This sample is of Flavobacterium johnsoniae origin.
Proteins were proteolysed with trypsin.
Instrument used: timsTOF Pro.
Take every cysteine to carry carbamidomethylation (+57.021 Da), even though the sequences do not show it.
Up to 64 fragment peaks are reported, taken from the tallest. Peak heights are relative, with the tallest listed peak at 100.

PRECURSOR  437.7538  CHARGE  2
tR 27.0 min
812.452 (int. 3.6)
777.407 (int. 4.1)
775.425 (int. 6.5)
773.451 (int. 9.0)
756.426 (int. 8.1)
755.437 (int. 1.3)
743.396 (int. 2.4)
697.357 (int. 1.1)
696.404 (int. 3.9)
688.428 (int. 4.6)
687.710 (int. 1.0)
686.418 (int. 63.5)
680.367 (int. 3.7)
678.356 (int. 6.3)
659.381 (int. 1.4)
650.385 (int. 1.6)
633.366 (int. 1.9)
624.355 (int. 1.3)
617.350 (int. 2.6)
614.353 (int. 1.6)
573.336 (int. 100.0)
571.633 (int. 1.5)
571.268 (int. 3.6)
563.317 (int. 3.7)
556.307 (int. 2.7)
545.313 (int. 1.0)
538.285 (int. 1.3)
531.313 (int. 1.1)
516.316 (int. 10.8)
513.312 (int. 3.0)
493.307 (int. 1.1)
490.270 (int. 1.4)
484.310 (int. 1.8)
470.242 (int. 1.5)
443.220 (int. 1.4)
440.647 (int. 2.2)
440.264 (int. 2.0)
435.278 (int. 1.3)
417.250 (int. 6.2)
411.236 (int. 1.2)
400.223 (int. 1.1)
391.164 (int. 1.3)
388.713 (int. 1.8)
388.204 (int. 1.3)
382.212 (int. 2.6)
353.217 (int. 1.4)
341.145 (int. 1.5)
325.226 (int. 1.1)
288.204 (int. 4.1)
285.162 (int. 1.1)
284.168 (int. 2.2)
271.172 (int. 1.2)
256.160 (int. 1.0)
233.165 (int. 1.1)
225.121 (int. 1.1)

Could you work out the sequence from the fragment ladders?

With a charge of 2+, the precursor at m/z 437.7538 amounts to 873.493 Da as a neutral molecule.

With water plus a proton (19.018) as the starting point, the y ladder from the C-terminus reads:
y2 288.204: +269.186 = a mass that would fit L/I + R
y3 417.250: +129.046 = E
y4 516.316: +99.066 = V
y5 573.336: +57.020 = G
y6 686.418: +113.082 = L/I
y7 773.451: +87.033 = S
Last y ion to MH+: 101.05 = T

That gives TSLGVE(269.186 Da); these steps do not settle the rest. L stands for leucine or isoleucine, which have the same mass.

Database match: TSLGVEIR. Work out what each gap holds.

269.186 = IR (calculated 269.185)
The peptide's calculated mass is 873.492 Da.

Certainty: 99%
Assigned peaks: 271.172 is y2-NH3, 288.204 is y2, 400.223 is y3-NH3, 417.250 is y3, 516.316 is y4, 556.307 is y5-NH3, 573.336 is y5, 686.418 is y6, 755.437 is y7-H2O, 756.426 is y7-NH3, 773.451 is y7